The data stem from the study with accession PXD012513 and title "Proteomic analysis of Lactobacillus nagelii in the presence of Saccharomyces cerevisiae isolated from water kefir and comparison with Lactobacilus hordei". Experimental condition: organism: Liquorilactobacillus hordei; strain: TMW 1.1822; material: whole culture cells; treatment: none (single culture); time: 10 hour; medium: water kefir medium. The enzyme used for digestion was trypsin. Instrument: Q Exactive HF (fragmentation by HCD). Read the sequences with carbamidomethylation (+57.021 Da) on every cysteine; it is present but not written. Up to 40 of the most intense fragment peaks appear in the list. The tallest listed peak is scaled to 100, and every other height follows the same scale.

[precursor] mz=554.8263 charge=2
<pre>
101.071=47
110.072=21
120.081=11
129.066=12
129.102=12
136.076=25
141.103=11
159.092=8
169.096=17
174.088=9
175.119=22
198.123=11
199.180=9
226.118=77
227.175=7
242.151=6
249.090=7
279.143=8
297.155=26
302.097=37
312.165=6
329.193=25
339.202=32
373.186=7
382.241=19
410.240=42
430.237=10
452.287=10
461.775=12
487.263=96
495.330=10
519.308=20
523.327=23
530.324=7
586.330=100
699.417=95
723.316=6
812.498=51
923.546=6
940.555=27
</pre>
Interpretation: APQILVGTPGR
P(correct): 0.99
Modifications: none
Molecular formula: C49H85N15O14
Calculated mass: 1107.6400 Da
Error: -1.8 ppm
Matched intensity: 81%
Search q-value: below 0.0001
Order taken from the database: P9-G10
Explained peaks: 101.071 (immonium Q), 141.103 (a2), 169.096 (b2), 175.119 (y1), 198.123 (internal-PQ-CO), 199.180 (internal-IL-CO), 226.118 (internal-PQ), 227.175 (internal-IL), 242.151 (internal-QI), 279.143 (b3-H2O), 297.155 (b3), 312.165 (y3-NH3), 329.193 (y3), 339.202 (internal-PQI), 410.240 (b4), 430.237 (y4), 452.287 (internal-PQIL), 461.775 (y9-H2O++), 487.263 (y5), 495.330 (a5), 519.308 (y10++), 523.327 (b5), 586.330 (y6), 699.417 (y7), 812.498 (y8), 940.555 (y9)